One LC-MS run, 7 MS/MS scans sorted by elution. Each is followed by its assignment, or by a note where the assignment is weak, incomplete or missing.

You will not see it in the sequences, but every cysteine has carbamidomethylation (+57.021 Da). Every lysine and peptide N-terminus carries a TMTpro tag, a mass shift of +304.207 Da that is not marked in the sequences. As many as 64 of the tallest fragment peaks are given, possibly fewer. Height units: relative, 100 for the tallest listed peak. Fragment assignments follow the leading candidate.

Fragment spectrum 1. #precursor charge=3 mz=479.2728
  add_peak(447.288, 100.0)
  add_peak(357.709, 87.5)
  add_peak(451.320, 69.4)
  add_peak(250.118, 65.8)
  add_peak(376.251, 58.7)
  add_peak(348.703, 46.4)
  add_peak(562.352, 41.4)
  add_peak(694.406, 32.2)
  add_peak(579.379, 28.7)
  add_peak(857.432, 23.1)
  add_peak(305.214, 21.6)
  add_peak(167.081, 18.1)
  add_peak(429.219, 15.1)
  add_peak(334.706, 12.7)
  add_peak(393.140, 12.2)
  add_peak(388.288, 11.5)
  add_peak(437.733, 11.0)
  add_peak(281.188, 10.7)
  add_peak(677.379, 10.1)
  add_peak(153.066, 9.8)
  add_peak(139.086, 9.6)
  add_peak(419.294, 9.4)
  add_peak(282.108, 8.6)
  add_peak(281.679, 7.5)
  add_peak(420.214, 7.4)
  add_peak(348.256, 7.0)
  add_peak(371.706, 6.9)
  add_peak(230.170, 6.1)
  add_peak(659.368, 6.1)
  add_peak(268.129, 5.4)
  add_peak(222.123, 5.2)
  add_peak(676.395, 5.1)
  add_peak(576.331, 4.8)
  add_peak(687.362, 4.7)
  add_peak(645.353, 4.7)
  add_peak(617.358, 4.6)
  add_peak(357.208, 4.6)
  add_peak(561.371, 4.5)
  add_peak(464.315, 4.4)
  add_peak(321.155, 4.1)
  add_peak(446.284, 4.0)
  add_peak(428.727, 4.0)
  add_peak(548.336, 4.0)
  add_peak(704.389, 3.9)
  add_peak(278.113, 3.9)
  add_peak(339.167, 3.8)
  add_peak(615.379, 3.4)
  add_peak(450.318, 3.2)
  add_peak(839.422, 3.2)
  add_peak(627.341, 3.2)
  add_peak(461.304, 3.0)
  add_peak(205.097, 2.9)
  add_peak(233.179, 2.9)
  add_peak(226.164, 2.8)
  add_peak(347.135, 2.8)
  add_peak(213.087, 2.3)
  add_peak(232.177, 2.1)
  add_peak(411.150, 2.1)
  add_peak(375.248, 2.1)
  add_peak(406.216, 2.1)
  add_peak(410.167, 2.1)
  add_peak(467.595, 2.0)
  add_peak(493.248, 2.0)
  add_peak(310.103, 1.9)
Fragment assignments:
mz,ion
451.32,y1
226.16,y1^2
579.38,y3
694.41,y4
857.43,b6
561.37,y3-H2O
562.35,y3-NH3
281.68,y3-NH3^2
676.40,y4-H2O
677.38,y4-NH3
839.42,b6-H2O
305.21,whole tag
Potential peptides:
  GPPGEDGAK (confidence 50%)

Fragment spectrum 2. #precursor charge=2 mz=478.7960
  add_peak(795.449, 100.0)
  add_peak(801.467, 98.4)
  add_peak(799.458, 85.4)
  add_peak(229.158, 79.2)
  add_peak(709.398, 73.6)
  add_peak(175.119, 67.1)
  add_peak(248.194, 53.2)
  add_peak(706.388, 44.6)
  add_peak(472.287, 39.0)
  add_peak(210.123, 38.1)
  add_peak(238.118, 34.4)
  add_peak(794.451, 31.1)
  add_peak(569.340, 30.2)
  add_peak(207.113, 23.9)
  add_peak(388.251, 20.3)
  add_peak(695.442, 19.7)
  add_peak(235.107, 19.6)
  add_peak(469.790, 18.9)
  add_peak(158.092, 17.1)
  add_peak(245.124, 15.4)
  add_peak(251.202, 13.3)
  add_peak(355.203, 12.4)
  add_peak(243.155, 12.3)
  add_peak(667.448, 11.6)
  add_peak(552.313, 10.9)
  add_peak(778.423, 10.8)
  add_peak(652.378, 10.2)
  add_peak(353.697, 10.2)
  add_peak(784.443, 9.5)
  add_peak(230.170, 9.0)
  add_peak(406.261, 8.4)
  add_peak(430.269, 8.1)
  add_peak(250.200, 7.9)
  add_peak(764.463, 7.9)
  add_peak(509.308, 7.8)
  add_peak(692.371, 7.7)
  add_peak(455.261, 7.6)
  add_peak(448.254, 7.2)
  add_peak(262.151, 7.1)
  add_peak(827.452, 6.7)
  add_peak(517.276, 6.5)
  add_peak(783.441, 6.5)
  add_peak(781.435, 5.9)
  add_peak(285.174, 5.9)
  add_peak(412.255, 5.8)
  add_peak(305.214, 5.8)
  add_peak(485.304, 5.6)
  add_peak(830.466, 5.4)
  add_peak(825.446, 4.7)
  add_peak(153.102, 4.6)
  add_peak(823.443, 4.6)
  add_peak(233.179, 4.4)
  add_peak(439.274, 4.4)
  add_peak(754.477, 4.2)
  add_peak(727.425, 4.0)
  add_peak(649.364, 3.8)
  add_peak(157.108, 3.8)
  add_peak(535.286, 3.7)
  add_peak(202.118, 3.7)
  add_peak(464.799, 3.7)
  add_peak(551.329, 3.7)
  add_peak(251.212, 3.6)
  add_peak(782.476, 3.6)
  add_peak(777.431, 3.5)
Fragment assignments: none
Potential peptides: unassigned

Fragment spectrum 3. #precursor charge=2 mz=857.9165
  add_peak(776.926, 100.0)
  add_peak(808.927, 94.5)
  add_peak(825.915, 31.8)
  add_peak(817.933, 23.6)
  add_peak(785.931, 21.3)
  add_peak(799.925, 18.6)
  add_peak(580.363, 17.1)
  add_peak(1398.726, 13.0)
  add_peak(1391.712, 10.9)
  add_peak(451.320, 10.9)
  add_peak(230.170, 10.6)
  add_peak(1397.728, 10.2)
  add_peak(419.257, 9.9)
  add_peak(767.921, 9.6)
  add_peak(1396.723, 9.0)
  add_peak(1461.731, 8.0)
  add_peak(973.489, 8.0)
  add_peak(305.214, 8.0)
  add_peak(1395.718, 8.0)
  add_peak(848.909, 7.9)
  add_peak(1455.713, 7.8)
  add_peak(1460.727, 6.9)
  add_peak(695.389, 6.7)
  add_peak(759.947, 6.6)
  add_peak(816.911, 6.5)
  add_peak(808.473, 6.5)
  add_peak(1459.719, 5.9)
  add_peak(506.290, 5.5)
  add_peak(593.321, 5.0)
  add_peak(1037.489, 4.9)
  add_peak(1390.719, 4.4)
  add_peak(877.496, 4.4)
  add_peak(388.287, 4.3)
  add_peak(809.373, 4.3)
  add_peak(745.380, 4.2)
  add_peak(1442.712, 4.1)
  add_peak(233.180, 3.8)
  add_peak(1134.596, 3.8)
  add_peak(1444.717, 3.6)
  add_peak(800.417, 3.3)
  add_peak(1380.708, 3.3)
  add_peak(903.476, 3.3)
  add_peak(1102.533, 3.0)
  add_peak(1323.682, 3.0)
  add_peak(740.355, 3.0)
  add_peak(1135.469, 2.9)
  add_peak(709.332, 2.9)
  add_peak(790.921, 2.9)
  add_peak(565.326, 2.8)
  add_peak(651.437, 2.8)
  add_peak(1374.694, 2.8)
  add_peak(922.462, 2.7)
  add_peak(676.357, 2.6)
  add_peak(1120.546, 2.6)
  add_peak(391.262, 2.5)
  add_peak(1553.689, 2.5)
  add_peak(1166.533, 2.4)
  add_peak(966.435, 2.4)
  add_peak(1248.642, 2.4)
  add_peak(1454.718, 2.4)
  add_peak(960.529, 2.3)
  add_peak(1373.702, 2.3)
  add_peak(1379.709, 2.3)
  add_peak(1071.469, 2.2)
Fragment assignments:
mz,ion
451.32,y1
580.36,y2
695.39,y3
808.47,y4
419.26,b1
506.29,b2
593.32,b3
740.36,b4
1135.47,b7
877.50,y5-H3PO4
676.36,b4-CH4SO
809.37,b5-H3PO4
922.46,b6-H3PO4
1037.49,b7-H3PO4
1071.47,b7-CH4SO
1166.53,b8-H3PO4
391.26,a1
565.33,a3
808.93,parent-H3PO4^2
825.92,parent-CH4SO^2
848.91,parent-H2O^2
305.21,whole tag
Potential peptides:
  NSSM(ox)S(ph)LDEK (confidence 98%)
PTMs: oxidation on M4 and phosphorylation on S5 | Precursor mass error: +2.5 ppm | Source protein: Neuron navigator 2 (NAV2, Q8IVL1) | Taxon: Homo sapiens

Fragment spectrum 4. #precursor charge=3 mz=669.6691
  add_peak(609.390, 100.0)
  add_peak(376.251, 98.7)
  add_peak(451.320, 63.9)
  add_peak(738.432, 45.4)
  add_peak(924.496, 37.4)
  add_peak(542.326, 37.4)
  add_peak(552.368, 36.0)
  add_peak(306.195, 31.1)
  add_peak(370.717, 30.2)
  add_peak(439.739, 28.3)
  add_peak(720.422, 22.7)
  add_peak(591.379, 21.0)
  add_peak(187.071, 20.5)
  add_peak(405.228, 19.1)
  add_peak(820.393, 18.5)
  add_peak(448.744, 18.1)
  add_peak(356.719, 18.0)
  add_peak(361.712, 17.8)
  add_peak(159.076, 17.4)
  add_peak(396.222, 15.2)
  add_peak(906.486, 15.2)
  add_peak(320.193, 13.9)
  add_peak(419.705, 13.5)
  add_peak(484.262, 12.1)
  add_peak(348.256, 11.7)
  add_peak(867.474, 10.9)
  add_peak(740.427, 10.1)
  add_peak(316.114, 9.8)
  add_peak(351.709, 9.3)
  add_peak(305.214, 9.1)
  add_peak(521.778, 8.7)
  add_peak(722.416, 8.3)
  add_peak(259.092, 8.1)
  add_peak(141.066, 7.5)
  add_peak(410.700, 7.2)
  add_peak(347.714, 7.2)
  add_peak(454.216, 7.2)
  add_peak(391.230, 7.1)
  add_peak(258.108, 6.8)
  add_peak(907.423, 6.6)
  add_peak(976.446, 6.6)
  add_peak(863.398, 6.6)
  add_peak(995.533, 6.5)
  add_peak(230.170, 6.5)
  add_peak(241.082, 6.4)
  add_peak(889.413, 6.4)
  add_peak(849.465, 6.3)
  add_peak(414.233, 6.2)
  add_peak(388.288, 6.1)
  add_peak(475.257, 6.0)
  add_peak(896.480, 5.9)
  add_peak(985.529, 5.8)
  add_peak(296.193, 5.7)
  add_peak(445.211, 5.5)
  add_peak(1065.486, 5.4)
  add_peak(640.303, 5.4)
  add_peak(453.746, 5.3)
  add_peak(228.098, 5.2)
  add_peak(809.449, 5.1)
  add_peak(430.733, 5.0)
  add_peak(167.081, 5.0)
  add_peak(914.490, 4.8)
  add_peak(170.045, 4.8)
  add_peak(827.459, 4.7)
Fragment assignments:
mz,ion
451.32,y1
552.37,y2
609.39,y3
738.43,y4
867.47,y5
924.50,y6
995.53,y7
376.25,b1
640.30,b3
591.38,y3-H2O
296.19,y3-H2O^2
720.42,y4-H2O
849.47,y5-H2O
906.49,y6-H2O
453.75,y6-H2O^2
542.33,b3-H3PO4
740.43,b5-H3PO4
820.39,b5-H2O
827.46,b6-H3PO4
907.42,b6-H2O
914.49,b7-H3PO4
985.53,b8-H3PO4
1065.49,b8-H2O
348.26,a1
141.07,internal SA-H2O
159.08,internal SA
187.07,internal GE
241.08,internal EE-H2O
258.11,internal AGE
259.09,internal EE
316.11,internal GEE
305.21,whole tag
Potential peptides:
  APS(ph)PTSSAGEEGTK (confidence 99%)
PTMs: phosphorylation on S3 | Precursor mass error: +0.0 ppm | Source protein: Microtubule cross-linking factor 2 (MTCL2, O94964) | Taxon: Homo sapiens

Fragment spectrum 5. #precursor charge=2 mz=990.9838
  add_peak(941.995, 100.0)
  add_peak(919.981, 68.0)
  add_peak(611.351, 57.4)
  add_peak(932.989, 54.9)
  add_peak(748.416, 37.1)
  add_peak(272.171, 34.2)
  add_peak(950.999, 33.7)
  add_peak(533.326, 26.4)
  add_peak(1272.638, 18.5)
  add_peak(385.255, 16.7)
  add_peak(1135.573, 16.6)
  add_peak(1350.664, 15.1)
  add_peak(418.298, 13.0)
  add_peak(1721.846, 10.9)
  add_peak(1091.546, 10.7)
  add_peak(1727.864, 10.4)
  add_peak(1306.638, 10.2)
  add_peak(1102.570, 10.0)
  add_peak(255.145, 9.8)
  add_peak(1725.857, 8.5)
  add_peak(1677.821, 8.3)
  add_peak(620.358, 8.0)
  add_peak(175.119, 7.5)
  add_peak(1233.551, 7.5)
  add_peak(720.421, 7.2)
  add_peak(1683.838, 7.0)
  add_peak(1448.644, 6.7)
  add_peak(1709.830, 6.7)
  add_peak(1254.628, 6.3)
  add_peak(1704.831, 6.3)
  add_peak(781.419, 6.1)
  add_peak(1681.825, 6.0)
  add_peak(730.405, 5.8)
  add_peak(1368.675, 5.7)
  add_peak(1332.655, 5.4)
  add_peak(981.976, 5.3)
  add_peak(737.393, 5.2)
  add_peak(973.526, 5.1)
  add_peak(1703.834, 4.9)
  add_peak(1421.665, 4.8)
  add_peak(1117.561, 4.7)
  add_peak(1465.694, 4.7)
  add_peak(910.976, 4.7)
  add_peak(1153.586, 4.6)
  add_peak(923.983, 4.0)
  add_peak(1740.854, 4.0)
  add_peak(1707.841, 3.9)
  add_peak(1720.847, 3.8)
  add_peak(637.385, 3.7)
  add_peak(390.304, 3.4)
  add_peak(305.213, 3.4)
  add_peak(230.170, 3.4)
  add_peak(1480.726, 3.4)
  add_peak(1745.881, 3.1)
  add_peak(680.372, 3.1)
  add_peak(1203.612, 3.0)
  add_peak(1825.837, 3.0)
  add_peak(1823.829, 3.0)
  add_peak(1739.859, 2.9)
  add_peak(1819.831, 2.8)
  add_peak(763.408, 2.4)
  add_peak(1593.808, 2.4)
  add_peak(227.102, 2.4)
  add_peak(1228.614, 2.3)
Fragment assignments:
mz,ion
175.12,y1
272.17,y2
385.26,y3
611.35,y5
1233.55,y10
1448.64,y12
418.30,b1
533.33,b2
620.36,b3
748.42,b4
973.53,b6
1102.57,b7
1203.61,b8
255.15,y2-NH3
680.37,y6-H3PO4
781.42,y7-H3PO4
1135.57,y10-H3PO4
1350.66,y12-H3PO4
1465.69,y13-H3PO4
730.41,b4-H2O
1272.64,b9-H3PO4
390.30,a1
720.42,a4
942.00,parent-H3PO4^2
981.98,parent-H2O^2
227.10,internal PE
305.21,whole tag
Potential peptides:
  LDSQPQETS(ph)PELPR (confidence 99%)
PTMs: phosphorylation on S9 | Precursor mass error: +0.2 ppm | Source protein: TRAF-type zinc finger domain-containing protein 1 (TRAFD1, O14545) | Taxon: Homo sapiens

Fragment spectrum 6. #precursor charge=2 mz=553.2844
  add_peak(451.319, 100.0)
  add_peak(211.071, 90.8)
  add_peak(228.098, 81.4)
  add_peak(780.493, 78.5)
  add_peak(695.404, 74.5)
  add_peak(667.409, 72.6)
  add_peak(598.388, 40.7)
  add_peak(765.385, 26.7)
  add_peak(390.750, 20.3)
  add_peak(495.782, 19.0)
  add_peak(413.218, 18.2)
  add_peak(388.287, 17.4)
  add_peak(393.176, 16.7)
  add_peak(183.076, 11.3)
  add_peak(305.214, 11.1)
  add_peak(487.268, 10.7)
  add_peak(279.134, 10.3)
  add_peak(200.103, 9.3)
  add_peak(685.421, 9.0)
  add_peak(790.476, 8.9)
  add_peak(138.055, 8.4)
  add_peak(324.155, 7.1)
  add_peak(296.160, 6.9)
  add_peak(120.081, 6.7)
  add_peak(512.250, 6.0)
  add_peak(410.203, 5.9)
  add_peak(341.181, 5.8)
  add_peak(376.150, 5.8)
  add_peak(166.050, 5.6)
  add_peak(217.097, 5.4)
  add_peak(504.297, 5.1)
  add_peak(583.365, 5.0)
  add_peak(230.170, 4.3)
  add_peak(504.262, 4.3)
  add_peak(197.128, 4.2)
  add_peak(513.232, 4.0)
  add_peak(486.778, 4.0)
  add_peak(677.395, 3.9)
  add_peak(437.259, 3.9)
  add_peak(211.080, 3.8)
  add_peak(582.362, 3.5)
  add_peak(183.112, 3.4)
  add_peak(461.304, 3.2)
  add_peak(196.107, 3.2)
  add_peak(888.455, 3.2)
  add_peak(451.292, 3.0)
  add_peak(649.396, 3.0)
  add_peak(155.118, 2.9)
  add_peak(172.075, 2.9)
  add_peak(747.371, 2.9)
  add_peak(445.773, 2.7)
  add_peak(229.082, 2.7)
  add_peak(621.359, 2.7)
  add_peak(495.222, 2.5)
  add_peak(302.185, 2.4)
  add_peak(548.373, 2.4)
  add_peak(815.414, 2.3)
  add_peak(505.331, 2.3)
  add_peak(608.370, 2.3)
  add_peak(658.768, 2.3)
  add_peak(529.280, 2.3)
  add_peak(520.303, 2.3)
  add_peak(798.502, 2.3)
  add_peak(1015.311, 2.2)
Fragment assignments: none
Potential peptides: not identified

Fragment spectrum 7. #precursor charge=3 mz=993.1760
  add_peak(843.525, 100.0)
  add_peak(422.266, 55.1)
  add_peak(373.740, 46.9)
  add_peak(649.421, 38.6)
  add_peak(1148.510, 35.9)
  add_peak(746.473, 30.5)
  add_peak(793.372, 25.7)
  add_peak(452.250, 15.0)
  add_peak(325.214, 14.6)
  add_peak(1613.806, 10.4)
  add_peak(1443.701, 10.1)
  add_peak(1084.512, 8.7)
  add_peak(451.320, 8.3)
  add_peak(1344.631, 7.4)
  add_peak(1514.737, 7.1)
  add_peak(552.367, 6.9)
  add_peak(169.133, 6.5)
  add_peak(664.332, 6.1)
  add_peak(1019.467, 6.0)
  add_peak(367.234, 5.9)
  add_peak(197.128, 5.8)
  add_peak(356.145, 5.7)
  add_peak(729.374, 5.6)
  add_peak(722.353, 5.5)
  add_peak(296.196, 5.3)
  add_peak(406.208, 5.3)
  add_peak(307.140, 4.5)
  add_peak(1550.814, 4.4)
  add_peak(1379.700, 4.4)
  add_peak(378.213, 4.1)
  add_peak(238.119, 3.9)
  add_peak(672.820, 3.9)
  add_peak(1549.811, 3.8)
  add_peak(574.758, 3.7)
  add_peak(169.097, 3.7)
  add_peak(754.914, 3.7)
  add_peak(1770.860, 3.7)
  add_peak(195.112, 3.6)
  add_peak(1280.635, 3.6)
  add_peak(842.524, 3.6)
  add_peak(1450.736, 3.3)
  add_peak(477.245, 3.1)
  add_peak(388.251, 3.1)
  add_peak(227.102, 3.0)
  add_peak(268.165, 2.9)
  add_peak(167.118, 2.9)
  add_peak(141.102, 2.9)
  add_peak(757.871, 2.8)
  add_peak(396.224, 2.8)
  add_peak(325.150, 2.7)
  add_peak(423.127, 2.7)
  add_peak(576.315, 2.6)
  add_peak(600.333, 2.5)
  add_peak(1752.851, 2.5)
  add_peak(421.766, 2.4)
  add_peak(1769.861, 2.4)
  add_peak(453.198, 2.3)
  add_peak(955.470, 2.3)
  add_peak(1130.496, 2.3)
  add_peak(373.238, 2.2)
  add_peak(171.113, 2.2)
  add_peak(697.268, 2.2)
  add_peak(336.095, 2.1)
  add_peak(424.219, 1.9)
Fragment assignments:
mz,ion
451.32,y1
552.37,y2
649.42,y3
325.21,y3^2
746.47,y4
373.74,y4^2
843.53,y5
422.27,y5^2
452.25,b1
664.33,b3
793.37,b4
1019.47,b6
1148.51,b7
1344.63,b9
1443.70,b10
1514.74,b11
1613.81,b12
600.33,b3-CH4SO
729.37,b4-CH4SO
955.47,b6-CH4SO
1084.51,b7-CH4SO
1130.50,b7-H2O
1280.64,b9-CH4SO
1379.70,b10-CH4SO
1450.74,b11-CH4SO
1549.81,b12-CH4SO
1769.86,b14-H3PO4
141.10,internal PA-CO
167.12,internal PP-CO
169.10,internal PA
169.13,internal PV-CO
171.11,internal VA
195.11,internal PP
197.13,internal PV
227.10,internal EP
268.17,internal PAV
296.20,internal PVV
336.10,internal S(ph)PA
356.15,internal EPE
367.23,internal PVVA
423.13,internal SS(ph)PA
453.20,internal PEEP
697.27,internal PDEPEE
1550.81,b12-CH4SO 13C
1770.86,b14-H3PO4 13C
Potential peptides:
  M(ox)PDEPEEPVVAVSS(ph)PAVPPPTK (confidence 80%)
  M(ox)PDEPEEPVVAVS(ph)SPAVPPPTK (confidence 15%)
Source protein: Bromodomain-containing protein 4 (BRD4, O60885) | Taxon: Homo sapiens

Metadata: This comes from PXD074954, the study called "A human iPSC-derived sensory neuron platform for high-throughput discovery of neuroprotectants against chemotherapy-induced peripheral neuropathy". The sample derives from Homo sapiens. Recorded for this sample: run type: fraction series; extract: Fe-NTA phosphopeptide enrichment; fraction: 11. The digest was prepared with trypsin. Spectra were recorded on Orbitrap Ascend using HCD fragmentation.